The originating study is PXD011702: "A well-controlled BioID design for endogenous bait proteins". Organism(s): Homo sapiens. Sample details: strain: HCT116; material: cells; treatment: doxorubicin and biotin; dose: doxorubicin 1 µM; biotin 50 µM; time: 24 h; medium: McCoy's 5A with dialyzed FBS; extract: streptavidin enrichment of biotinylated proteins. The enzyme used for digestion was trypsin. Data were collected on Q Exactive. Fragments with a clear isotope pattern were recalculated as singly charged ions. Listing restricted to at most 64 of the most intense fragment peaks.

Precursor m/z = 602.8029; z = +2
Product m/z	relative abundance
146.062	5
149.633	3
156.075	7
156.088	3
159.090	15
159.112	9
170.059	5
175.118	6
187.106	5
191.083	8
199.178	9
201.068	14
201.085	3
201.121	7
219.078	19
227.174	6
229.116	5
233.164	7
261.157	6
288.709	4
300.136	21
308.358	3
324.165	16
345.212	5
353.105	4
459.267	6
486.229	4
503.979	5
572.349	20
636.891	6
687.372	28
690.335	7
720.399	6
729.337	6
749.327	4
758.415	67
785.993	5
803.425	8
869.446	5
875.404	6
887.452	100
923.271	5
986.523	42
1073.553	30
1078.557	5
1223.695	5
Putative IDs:
* MSVEADINGLR | 0.99
Molecular formula: C49H85N15O18S
Calculated mass: 1203.5918 Da
Share of listed intensity explained: 70%
Cleavages seen: 8 of 10
Measured neutral mass: 1203.591 Da
Residues whose order the peaks leave open: N8-L10
Peak annotations: 175.118 (y1), 459.267 (y4), 572.349 (y5), 687.372 (y6), 758.415 (y7), 887.452 (y8), 986.523 (y9), 1073.553 (y10), 219.078 (b2), 869.446 (y8-H2O), 201.068 (b2-H2O), 300.136 (b3-H2O), 191.083 (a2), 159.112 (int SV-CO), 187.106 (int SV), 201.085 (int EA), 201.121 (int VE-CO), 229.116 (int VE)